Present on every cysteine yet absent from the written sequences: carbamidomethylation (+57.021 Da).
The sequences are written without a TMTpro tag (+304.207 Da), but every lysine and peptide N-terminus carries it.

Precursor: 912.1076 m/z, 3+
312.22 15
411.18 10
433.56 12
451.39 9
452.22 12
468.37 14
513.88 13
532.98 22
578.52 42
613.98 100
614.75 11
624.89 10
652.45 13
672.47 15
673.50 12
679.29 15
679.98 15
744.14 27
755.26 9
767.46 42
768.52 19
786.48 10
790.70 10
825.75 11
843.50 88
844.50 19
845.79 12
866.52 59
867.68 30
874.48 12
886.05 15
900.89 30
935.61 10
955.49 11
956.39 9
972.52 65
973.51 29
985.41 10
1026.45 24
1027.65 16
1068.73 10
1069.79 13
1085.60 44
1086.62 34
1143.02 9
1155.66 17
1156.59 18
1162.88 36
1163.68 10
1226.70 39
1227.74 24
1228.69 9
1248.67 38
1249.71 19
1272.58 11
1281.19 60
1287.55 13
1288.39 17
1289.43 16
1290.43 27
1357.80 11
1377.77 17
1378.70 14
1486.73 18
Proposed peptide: FSLDVCEAMEYLEGNNFVHR
How sure: 0.99
Chemical formula: C114[13C]7H181N29[15N]2O37S2
Monoisotopic mass: 2733.2852 Da
Precursor mass error: +5.8 ppm
Bond coverage: 16 of 19
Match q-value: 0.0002
Protein: Tyrosine-protein kinase CSK (CSK, P41240)
Organism: Homo sapiens
Measured neutral mass: 2733.301 Da
Stretches of unproven order: S2-L3, N16-F17, H19-R20
Annotated peaks:
| m/z | ion |
|---|---|
| 312.22 | y2 |
| 672.47 | y5 |
| 786.48 | y6 |
| 843.50 | y7 |
| 972.52 | y8 |
| 1085.60 | y9 |
| 1248.67 | y10 |
| 624.89 | y10²⁺ |
| 1377.77 | y11 |
| 755.26 | y12²⁺ |
| 790.70 | y13²⁺ |
| 452.22 | b1 |
| 652.45 | b3 |
| 767.46 | b4 |
| 866.52 | b5 |
| 1026.45 | b6 |
| 1155.66 | b7 |
| 578.52 | b7²⁺ |
| 1226.70 | b8 |
| 613.98 | b8²⁺ |
| 1357.80 | b9 |
| 1486.73 | b10 |
| 744.14 | b10²⁺ |
| 825.75 | b11²⁺ |
| 1162.88 | b17²⁺ |
| 955.49 | y8-NH3 |
| 411.18 | y3 or y10-H2O³⁺ |
| 768.52 | b4+i |
| 844.50 | y7+i |
| 867.68 | b5+i |
| 956.39 | y8-NH3+i |
| 973.51 | y8+i |
| 1086.62 | y9+i |
| 1227.74 | b8+i |
| 1249.71 | y10+i |
| 1378.70 | y11+i |

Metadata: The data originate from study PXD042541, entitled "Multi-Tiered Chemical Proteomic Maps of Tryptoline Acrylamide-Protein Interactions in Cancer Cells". Species of origin: Homo sapiens. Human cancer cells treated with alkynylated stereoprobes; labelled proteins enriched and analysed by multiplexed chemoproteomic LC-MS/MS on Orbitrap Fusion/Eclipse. Experimental condition: strain: Ramos; material: cells. Peptides were generated by digestion with trypsin. Fragmented by CID. Fragment masses are of low resolution, good to about 0.5 m/z.